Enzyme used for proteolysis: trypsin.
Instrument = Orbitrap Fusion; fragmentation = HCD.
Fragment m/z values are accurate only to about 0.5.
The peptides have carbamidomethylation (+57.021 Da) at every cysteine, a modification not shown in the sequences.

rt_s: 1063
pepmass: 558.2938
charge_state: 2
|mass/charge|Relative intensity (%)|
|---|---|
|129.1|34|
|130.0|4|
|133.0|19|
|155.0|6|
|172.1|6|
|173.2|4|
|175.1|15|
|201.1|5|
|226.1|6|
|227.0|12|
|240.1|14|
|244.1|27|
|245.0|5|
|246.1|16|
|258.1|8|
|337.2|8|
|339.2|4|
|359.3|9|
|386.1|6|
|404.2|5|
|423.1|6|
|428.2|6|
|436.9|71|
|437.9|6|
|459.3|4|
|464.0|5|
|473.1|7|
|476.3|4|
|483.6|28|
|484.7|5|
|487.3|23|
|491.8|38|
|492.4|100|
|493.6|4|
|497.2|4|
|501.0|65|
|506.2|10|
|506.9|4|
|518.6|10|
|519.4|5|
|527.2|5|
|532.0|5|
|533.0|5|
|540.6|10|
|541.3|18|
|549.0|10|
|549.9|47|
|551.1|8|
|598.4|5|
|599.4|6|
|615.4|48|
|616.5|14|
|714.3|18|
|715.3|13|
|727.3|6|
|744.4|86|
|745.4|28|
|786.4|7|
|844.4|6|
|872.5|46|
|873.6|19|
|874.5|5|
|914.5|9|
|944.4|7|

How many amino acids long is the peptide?
9 residues long.

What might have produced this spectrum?
DQKEQQIAR
Conf.: high
Alternative assignments: none

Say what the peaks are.
y1 (175.1) | b2-H2O (226.1) | b2-NH3 (227.0) | b2 (244.1) | y2 (246.1) | y3 (359.3) | y7^2 (436.9) | y4 (487.3) | y8-H2O^2 (491.8) | y8^2 (501.0) | p-H2O^2 (549.0) | y5 (615.4) | y5 iso1 (616.5) | y6-NH3 (727.3) | y6 (744.4) | y6 iso1 (745.4) | y7 (872.5) | y7 iso1 (873.6)

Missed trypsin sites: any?
1, on the C-terminal side of K3.

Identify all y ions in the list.
y1, y2, y3, y4, y5, y6, y7 and y8.